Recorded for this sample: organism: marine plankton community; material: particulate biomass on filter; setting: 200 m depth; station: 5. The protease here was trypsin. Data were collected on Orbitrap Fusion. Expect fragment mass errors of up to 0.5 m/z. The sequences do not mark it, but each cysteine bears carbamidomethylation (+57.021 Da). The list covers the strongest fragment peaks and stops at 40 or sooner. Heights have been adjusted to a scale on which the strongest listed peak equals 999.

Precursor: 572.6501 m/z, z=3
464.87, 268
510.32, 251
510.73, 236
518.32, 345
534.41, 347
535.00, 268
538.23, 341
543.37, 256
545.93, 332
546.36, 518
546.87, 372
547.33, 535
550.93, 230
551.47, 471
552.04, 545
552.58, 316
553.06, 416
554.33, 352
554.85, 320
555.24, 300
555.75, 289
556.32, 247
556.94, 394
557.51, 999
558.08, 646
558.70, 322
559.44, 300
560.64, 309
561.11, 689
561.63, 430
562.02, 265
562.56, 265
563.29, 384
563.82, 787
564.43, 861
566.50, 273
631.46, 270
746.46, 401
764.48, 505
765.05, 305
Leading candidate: AIFVDLEPTVIDEVR, probability 0.30
Precursor neutral mass: 1714.928 Da
Fragment ions: y8^2 (464.87), y4 (518.32), b10^2 (543.37), b5 (546.36), y5 (631.46)